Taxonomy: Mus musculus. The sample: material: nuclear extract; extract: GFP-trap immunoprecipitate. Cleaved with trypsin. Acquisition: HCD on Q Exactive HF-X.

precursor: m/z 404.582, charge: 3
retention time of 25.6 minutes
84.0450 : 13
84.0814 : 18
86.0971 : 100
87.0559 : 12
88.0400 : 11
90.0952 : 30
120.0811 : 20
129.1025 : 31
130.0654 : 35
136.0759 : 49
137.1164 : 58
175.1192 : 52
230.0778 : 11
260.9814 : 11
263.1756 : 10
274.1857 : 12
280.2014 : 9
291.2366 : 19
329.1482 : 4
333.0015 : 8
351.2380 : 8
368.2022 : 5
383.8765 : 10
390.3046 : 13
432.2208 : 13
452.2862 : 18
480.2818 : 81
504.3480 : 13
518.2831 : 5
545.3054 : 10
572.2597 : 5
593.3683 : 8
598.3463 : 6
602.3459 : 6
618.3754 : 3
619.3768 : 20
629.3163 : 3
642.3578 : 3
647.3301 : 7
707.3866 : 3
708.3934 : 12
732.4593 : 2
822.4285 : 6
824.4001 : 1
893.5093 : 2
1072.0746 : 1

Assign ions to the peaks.
291.2366 is y2 +K[+8.0142]K[+8.0142]; 390.3046 is y3 +V; 504.3480 is y4 +N; 619.3768 is y5 +D; 732.4593 is y6 +I; 280.2014 is b2 +LR[+10.0083]; 351.2380 is b3 +A; 480.2818 is b4 +E; 593.3683 is b5 +I; 708.3934 is b6 +D; 822.4285 is b7 +N; 137.1164 is y1-H2O; 602.3459 is y5-NH3; 263.1756 is b2-NH3; 452.2862 is a4; 329.1482 is internal DNV; 84.0450 is E-H2O immonium; 86.0971 is L/I immonium; 87.0559 is N immonium; 88.0400 is D immonium

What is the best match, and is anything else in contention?
LR[+10.0083]AEIDNVK[+8.0142]K[+8.0142]
Chance of being right: 0.99
Competing matches: none found

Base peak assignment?
mz=86.0971; ion=L/I immonium; description=the immonium ion of leucine or isoleucine

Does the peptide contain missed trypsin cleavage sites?
The peptide contains none.